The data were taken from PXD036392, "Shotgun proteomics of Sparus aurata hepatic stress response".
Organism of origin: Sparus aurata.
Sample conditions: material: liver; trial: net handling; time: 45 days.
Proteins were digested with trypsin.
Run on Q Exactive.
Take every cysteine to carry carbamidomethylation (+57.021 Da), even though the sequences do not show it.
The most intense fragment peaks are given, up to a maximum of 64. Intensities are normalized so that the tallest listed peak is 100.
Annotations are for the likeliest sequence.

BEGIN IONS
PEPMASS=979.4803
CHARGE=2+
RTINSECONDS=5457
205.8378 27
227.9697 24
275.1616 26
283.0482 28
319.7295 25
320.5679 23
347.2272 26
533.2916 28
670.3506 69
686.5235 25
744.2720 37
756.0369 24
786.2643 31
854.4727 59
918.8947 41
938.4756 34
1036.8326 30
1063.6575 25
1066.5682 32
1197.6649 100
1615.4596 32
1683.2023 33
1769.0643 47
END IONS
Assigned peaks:
ion	m/z
y(11)	1197.6649
y(6)	670.3506
y(8)	854.4727
b(7)-NH3	744.2720
y(5)	533.2916
y(3)	347.2272
Top hit: ISNSDEDPFVAIHADSKL
ID confidence: probable
Elemental formula: C85H132N22O31; Monoisotopic mass: 1956.9429 Da; Precursor mass error: +1.6 ppm; Bonds covered: 5 of 17; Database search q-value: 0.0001